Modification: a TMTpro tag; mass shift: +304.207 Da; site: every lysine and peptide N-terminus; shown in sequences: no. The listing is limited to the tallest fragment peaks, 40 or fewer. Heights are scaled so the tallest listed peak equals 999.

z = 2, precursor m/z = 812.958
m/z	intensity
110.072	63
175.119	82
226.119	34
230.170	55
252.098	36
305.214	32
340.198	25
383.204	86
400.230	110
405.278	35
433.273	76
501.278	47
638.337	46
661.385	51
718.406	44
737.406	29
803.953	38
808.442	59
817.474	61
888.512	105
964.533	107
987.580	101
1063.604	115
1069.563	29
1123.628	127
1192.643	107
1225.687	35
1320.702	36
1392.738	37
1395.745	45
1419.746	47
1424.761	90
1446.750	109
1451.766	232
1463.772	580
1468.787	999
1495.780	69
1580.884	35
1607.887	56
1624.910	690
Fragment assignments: 175.119 [y1] | 400.230 [y3] | 501.278 [y4] | 638.337 [y5] | 737.406 [y6] | 808.442 [y7] | 964.533 [y9] | 1063.604 [y10] | 1192.643 [y11] | 433.273 [b1] | 661.385 [b3] | 718.406 [b4] | 817.474 [b5] | 888.512 [b6] | 987.580 [b7] | 1225.687 [b9] | 383.204 [y3-NH3] | 405.278 [a1] | 803.953 [prec-H2O 2+] | 1624.910 [prec] | 110.072 [imm(H)] | 305.214 [intact tag]
Leading candidate: QEVGVAVHTPQR
Confidence: 99%
Chemical formula: C64[13C]7H118N20[15N]2O21
Share of listed intensity explained: 45%
Protein: Laminin subunit alpha-5 (LAMA5, O15230)
Location: 1122-1133
Precursor neutral mass: 1623.901 Da

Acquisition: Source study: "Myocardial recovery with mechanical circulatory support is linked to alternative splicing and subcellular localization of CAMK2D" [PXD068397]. Organism: Homo sapiens. Cleaved with trypsin. MS used: Q Exactive HF-X. The software merged each recognised isotope cluster into one peak at charge 1.